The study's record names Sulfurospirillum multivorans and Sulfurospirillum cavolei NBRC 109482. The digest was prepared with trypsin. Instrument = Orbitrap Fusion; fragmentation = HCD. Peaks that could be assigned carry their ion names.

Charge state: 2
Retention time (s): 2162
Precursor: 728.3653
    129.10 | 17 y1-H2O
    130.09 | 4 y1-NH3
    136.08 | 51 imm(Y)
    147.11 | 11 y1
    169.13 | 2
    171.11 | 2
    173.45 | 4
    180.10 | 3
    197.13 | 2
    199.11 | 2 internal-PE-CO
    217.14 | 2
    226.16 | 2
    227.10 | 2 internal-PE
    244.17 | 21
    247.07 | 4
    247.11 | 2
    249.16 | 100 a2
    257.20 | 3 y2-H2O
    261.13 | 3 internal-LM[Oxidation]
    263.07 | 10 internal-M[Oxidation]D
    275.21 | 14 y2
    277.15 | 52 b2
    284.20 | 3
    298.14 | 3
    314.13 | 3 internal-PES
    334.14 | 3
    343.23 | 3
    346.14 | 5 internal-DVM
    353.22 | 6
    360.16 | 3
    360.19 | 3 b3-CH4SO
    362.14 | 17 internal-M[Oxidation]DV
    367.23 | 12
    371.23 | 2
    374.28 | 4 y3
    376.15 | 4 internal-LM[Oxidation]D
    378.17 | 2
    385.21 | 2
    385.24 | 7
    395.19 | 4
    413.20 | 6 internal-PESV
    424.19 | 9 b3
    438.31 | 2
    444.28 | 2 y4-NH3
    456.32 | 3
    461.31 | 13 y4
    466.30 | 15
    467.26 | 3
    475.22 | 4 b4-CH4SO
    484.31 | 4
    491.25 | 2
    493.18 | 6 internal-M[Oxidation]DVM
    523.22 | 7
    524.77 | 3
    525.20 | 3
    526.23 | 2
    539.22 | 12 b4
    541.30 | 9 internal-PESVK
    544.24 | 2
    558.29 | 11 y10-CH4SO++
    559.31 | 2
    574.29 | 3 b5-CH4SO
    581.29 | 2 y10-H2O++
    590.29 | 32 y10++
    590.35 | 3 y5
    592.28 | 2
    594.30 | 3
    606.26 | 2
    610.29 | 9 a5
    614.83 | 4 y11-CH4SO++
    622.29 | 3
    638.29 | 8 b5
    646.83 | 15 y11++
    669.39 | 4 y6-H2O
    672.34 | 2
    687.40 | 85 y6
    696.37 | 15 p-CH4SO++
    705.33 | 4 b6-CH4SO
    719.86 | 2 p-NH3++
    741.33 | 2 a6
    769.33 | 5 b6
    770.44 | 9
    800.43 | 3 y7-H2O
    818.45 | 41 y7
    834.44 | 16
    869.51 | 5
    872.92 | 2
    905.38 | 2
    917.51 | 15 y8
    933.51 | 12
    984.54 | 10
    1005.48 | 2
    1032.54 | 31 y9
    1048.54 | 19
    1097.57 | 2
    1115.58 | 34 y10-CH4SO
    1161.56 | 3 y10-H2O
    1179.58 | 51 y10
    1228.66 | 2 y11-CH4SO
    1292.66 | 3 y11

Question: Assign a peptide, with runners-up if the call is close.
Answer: YLM[Oxidation]DVMPESVKK
Match confidence: highly likely
Next best: YLMDVM[Oxidation]PESVKK - less likely
The site of the modification is ambiguous.

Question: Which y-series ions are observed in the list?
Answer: y1, y2, y3, y4, y5, y6, y7, y8, y9, y10 and y11.

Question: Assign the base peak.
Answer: At m/z 249.16 the ion is a2, which denotes the first 2 residues (YL), charge 1+, minus CO.